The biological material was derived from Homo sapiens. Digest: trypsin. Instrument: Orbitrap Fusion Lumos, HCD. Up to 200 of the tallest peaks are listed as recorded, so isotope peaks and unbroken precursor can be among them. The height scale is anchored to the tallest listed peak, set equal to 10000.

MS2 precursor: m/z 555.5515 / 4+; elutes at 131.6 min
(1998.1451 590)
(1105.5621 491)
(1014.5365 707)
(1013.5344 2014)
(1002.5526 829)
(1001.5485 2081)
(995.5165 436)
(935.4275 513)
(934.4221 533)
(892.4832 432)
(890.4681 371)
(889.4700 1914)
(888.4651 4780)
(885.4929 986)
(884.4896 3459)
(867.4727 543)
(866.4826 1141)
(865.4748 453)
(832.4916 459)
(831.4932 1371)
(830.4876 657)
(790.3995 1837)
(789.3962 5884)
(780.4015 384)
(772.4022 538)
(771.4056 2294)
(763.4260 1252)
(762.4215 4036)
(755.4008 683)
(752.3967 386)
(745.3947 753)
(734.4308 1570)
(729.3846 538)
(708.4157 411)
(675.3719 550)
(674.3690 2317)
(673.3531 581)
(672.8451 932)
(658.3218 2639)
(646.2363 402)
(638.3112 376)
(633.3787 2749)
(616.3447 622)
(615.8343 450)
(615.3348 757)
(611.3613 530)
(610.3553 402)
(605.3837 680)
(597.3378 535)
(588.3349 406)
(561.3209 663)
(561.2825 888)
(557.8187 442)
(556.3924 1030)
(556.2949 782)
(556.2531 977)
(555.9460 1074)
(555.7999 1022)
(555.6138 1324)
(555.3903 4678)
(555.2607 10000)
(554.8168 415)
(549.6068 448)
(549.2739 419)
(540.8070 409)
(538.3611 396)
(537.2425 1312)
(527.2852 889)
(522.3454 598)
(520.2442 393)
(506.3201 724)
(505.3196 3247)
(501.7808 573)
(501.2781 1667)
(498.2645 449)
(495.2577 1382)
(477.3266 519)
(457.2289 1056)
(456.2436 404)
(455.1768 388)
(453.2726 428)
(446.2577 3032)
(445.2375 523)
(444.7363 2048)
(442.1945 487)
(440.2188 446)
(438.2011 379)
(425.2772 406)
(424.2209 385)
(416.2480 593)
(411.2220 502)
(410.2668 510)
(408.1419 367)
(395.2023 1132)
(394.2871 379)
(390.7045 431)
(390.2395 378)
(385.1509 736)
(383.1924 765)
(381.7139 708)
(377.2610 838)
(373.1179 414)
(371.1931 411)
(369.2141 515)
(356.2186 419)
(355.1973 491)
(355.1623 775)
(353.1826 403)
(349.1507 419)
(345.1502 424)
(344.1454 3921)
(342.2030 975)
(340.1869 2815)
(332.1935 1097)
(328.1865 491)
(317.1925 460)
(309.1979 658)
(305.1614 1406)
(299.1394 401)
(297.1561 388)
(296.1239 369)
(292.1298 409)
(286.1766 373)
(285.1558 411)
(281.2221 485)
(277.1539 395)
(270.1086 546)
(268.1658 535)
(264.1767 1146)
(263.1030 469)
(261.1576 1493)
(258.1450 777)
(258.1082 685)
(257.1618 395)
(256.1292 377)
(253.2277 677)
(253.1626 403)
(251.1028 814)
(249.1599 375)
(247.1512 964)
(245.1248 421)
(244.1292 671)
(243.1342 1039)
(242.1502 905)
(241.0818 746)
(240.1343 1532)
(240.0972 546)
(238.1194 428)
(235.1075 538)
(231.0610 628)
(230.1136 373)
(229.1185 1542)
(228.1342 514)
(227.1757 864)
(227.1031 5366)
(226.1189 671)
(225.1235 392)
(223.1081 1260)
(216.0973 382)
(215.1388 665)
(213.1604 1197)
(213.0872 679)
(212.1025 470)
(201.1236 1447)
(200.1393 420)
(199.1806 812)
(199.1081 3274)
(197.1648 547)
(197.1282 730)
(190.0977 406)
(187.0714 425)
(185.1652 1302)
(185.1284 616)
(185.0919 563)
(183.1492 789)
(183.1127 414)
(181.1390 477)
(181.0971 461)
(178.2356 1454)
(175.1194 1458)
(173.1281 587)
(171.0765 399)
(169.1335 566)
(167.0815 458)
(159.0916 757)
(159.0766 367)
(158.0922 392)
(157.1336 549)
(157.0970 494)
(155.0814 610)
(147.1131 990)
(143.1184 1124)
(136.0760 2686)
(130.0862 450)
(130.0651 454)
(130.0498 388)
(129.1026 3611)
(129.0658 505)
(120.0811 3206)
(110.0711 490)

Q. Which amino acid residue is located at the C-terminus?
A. Residue: arginine (R).

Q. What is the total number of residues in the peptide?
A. 18 residues in total.

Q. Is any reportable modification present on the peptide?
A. Yes, the peptide bears a heavy SILAC label on R2 and a heavy SILAC label on R18.

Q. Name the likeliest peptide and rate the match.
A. {"TR[Label:13C(6)]LQQELDDLLVDLDHQR[Label:13C(6)]": "secure"}

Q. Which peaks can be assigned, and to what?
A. 789.40 y6; 888.47 y7; 762.42 b6; 344.15 int. LDD; 505.32 b4; 446.26 y3; 633.38 b5; 674.37 y5; 1001.55 y8; 444.74 y7 2+; 889.47 y7 isotope; 790.40 y6 isotope; 501.28 y8 2+; 734.43 a6; 763.43 b6 isotope; 264.18 b2; 395.20 y6 2+; 457.23 int. LDDL; 342.20 int. DLL; 247.15 b2-NH3; 672.85 y11 2+; 561.28 y4; 377.26 b3; 1002.55 y8 isotope; 615.33 y10 2+; 745.39 b6-NH3; 506.32 b4 isotope; 381.71 b6 2+; 605.38 a5; 309.20 y2; 673.35 y11 2+ isotope; 501.78 y8 2+ isotope; 675.37 y5 isotope; 729.38 y12 2+; 445.24 y7 2+ isotope; 477.33 a4; 1105.56 b9; 328.19 int. LVD; 110.07 immonium H; 181.14 y1; 317.19 b5 2+; 615.83 y10 2+ isotope; 557.82 y9 2+; 345.15 int. LDD isotope; 371.19 int. QEL; 253.16 b4 2+; 353.18 int. QEL-H2O; 890.47 y7 2nd isotope

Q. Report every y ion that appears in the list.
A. y1, y2, y3, y4, y5, y6, y7, y8, y9, y10, y11 and y12.

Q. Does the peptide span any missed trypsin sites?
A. There are none.

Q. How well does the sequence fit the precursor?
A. m/z (calc) = 555.5509; error = +1.1 ppm.

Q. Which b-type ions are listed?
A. b2, b3, b4, b5, b6 and b9.